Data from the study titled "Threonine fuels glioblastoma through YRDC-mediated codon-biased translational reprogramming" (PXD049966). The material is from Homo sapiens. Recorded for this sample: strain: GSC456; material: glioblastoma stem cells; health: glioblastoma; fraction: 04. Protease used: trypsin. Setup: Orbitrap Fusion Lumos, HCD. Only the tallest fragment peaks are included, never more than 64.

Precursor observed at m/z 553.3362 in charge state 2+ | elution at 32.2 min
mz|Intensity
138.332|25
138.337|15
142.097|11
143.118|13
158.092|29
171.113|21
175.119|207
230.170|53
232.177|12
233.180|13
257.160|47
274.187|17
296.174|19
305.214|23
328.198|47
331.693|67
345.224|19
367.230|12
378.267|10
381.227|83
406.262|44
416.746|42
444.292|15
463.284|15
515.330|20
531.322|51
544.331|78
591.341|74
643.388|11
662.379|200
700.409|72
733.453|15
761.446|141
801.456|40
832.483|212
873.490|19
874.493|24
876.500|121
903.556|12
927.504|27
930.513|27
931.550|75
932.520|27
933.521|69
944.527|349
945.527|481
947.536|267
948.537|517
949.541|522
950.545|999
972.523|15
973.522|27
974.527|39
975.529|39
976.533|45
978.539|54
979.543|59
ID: [+304.2071]-TGQAVAVR
Certainty: confident
Modifications: a TMTpro tag on the N-terminus
Elemental formula: C41[13C]7H85N13[15N]2O14
Monoisotopic mass: 1104.6576 Da
Precursor mass error: +0.2 ppm
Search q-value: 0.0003
Source protein: C-terminal-binding protein 2 (CTBP2, P56545)
Protein positions: 191-198
Precursor neutral mass: 1104.658 Da
Fragment matches: 158.092 is y1-NH3, 175.119 is y1, 257.160 is y2-NH3, 274.187 is y2, 305.214 is intact tag, 328.198 is y3-NH3, 345.224 is y3, 378.267 is a1, 406.262 is b1, 444.292 is y4, 463.284 is b2, 515.330 is y5, 544.331 is precursor-H2O^2, 591.341 is b3, 643.388 is y6, 662.379 is b4, 700.409 is y7, 733.453 is a5, 761.446 is b5, 832.483 is b6, 903.556 is a7, 931.550 is b7